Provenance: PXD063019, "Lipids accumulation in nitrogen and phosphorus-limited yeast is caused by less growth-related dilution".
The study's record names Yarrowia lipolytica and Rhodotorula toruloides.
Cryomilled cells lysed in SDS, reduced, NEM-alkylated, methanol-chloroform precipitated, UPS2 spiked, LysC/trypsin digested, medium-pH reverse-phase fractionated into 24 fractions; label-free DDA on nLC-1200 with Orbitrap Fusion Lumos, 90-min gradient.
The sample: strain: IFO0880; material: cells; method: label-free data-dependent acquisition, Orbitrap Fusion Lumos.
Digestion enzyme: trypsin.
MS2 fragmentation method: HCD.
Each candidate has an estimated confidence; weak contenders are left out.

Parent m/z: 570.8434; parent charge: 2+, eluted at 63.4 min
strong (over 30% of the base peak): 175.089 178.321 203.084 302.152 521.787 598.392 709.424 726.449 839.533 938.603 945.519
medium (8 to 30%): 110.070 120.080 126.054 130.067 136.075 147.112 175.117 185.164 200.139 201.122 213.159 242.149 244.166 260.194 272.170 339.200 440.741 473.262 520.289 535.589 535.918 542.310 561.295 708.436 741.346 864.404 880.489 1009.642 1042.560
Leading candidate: MAVIQPQLLK (99%)
Modified residues: none
Elemental formula: C52H93N13O13S
Calculated mass: 1139.6737 Da
Precursor mass error: -1.2 ppm
Matched intensity: 58%
Observed mass: 1139.672 Da
Interpreted peaks:
mz,ion
147.112,y1 +K
260.194,y2 +L
598.392,y5 +PQL
726.449,y6 +Q
839.533,y7 +I
938.603,y8 +V
1009.642,y9 +A
203.084,b2 +MA
302.152,b3 +V
709.424,y6-NH3
175.089,a2
185.164,internal VI-CO
213.159,internal VI
242.149,internal IQ
339.200,internal IQP